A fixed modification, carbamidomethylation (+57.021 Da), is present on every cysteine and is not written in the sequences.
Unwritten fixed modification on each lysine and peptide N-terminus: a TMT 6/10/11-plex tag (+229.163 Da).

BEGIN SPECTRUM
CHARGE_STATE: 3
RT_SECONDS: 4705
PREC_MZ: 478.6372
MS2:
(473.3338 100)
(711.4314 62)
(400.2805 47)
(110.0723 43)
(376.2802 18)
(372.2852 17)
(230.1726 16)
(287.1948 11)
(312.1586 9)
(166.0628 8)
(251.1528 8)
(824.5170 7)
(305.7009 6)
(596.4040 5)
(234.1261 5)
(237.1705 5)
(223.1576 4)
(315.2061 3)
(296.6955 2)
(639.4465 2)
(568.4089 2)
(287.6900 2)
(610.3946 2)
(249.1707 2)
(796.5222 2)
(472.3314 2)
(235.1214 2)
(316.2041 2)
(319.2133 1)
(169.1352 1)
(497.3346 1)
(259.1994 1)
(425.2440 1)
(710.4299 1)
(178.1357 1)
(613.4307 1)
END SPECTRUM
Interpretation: GIPVDIHPK
Chance of being right: 99%
Mods: only the fixed ones; Theoretical neutral mass: 1432.8808 Da; Mass error: +6.3 ppm; Backbone bonds with an ion: 8 of 8; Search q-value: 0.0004; From protein: DNA gyrase subunit B (gyrB, B8FXX0); Residues: 87-95; Protein's organism: Desulfitobacterium hafniense; Precursor neutral mass: 1432.890 Da
Peak labels:
- y2, 473.3338
- b5, 711.4314
- b2, 400.2805
- immonium H, 110.0723
- y1, 376.2802
- a2, 372.2852
- cleaved tag, 230.1726
- b1, 287.1948
- PVD internal, 312.1586
- IH internal, 251.1528
- b6, 824.5170
- y3++, 305.7009
- b4, 596.4040
- y2++, 237.1705
- IH-CO internal, 223.1576
- a4, 568.4089
- y3, 610.3946
- a6, 796.5222
- HP internal, 235.1214
- b3, 497.3346
- a1, 259.1994
- IPVD internal, 425.2440

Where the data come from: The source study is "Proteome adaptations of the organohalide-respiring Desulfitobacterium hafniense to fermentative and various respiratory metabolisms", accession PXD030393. The sample under study is from Desulfitobacterium hafniense DCB-2. Experimental condition: strain: DCB-2; material: cells; extract: OFF-Gel peptide fraction; fraction: 09. Protein digestion was performed with trypsin. Fragment spectra were generated by HCD and measured on Orbitrap Fusion Lumos.